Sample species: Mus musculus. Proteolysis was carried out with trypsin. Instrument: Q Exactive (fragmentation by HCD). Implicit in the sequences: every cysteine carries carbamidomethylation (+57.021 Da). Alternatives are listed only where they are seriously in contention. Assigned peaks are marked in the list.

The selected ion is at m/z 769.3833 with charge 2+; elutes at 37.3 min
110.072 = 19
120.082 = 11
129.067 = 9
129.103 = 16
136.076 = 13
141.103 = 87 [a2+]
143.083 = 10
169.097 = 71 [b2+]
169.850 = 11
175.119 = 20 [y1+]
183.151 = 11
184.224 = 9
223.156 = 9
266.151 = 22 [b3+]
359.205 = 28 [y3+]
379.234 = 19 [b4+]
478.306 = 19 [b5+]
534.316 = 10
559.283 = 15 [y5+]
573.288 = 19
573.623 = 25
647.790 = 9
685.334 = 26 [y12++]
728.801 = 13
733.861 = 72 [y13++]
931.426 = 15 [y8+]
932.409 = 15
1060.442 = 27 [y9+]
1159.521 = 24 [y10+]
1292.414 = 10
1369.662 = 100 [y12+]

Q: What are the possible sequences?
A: APPLVENEEAEPSR
Confidence: 99%